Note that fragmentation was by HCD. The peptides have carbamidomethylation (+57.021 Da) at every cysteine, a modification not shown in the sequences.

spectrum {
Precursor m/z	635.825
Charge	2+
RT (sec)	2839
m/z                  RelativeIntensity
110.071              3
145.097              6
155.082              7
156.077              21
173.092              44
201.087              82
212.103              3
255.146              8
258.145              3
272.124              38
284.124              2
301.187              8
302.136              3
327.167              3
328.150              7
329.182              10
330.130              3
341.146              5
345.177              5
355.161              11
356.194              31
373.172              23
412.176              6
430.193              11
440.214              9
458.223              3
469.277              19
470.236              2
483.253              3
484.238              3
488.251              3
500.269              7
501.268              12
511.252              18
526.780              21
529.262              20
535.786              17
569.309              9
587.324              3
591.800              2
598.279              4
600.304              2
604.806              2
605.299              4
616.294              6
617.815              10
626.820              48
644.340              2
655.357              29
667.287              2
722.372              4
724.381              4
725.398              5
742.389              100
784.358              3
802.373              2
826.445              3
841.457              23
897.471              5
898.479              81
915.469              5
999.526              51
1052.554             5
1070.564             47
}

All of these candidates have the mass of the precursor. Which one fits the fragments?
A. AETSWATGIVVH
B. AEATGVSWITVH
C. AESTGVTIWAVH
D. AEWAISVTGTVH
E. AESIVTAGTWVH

Candidate B, AEATGVSWITVH.

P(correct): 0.99
What each peak is: 742.389 y6, 201.087 b2, 898.479 y8, 999.526 y9, 626.820 parent-H2O++, 1070.564 y10, 173.092 a2, 272.124 b3, 356.194 y3, 655.357 y5, 841.457 y7, 373.172 b4, 526.780 y10-H2O++, 156.077 y1, 529.262 b6, 469.277 y4, 511.252 b6-H2O, 535.786 y10++, 501.268 a6, 430.193 b5, 355.161 b4-H2O, 329.182 ATGV internal, 255.146 y2, 500.269 y9++, 616.294 b7, 345.177 a4, 1052.554 y10-H2O, 598.279 b7-H2O, 724.381 y6-H2O, 784.358 b8-H2O, 258.145 TGV internal, 302.136 EAT internal, 488.251 SWIT internal, 110.071 imm. H, 802.373 b8, 600.304 y11++, 284.124 EAT-H2O internal